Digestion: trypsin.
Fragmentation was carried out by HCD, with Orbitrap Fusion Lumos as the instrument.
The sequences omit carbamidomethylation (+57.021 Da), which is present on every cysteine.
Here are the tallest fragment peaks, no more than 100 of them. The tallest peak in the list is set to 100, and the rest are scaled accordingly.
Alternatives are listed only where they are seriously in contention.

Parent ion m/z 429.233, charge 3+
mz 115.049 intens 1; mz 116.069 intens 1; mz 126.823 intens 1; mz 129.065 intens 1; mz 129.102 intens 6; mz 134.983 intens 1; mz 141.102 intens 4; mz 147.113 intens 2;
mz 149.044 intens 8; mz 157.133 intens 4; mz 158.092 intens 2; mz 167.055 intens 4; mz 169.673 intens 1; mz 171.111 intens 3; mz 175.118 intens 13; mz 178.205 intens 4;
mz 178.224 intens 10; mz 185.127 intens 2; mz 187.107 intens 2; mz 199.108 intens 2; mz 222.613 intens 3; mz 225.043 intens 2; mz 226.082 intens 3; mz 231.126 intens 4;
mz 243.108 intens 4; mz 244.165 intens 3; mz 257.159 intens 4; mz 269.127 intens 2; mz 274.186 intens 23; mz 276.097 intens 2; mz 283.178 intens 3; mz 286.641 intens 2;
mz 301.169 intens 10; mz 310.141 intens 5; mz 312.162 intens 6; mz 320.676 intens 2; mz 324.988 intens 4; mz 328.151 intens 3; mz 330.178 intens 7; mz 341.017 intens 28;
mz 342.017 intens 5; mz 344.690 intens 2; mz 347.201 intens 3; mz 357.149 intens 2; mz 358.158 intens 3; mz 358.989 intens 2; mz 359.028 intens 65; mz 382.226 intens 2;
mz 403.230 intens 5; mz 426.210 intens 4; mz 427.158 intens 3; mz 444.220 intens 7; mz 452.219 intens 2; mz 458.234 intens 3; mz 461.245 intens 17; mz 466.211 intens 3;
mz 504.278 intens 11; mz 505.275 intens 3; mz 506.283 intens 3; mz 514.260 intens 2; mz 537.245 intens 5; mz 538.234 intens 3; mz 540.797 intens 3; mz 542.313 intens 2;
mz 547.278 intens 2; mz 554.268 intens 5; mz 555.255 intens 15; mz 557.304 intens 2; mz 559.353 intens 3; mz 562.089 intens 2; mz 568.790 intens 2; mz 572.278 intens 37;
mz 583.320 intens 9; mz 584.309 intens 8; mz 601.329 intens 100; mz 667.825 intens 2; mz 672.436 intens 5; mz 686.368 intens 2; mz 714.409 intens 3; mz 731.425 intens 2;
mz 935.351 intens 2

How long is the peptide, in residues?
Residue count: 10.

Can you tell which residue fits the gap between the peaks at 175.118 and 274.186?
The gap comes to 99.068. The residue that fits is valine (V), residue mass 99.068.

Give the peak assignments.
175.12 y1; 274.19 y2; 403.23 y3; 504.28 y4; 601.33 y5; 301.17 y5 2+; 714.41 y6; 330.18 b2; 444.22 b3; 222.61 b3 2+; 572.28 b4; 286.64 b4 2+; 158.09 y1-NH3; 257.16 y2-NH3; 583.32 y5-H2O; 584.31 y5-NH3; 312.16 b2-H2O; 426.21 b3-H2O; 554.27 b4-H2O; 555.26 b4-NH3; 547.28 b9-H2O 2+; 171.11 internal PT-CO; 199.11 internal PT; 243.11 internal NQ; 310.14 internal PTE-H2O; 328.15 internal PTE

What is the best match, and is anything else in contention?
K(gg)SNQIPTEVR (firm)

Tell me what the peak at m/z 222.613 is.
m/z 222.613 corresponds to b3 2+, i.e. the first 3 residues (KSN), charge 2+.

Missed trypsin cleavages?
Missed cleavages: none.